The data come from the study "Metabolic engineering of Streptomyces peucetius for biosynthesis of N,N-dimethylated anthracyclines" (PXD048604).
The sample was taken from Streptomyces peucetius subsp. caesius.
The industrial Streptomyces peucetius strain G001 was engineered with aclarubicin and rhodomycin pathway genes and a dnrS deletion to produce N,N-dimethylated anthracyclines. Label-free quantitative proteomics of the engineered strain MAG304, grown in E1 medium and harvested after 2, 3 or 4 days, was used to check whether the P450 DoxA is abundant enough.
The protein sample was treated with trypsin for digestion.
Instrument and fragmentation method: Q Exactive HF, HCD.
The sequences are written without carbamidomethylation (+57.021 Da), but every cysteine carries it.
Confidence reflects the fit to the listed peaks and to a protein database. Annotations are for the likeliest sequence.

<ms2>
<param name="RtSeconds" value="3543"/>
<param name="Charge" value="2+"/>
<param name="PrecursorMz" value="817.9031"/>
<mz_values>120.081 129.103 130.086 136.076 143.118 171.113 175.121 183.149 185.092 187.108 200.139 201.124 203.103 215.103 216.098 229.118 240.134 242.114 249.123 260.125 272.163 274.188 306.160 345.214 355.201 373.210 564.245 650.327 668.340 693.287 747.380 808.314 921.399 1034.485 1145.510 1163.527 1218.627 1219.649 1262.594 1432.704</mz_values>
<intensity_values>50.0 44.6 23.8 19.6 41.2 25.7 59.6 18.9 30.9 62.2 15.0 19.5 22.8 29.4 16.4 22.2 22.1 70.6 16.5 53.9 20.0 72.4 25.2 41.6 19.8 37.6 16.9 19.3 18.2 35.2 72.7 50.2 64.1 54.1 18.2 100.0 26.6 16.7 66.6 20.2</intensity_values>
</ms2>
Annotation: 143.118 int(GL-CO); 171.113 int(GL); 175.121 y(1); 185.092 b(2)-H2O; 201.124 int(VE-CO); 203.103 b(2); 229.118 int(VE); 242.114 b(3)-H2O; 260.125 b(3); 272.163 int(TGL); 306.160 y(2); 345.214 a(4); 355.201 b(4)-H2O; 373.210 b(4); 564.245 y(4); 693.287 y(5); 808.314 y(6); 921.399 y(7); 1034.485 y(8); 1145.510 y(9)-H2O; 1163.527 y(9); 1262.594 y(10); 1432.704 y(12)
Assignment: TTGLVELLDEEEMR (confidence 99%)
PTMs: none | Mass error: +2.9 ppm | Explained intensity: 63% | Bonds covered: 11 of 13 | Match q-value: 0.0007 | Protein match: M48 family metallopeptidase (OGH68_11715, A0ABY6I8A6) | Species: Streptomyces peucetius | Peptide ends: one end was not made by the enzyme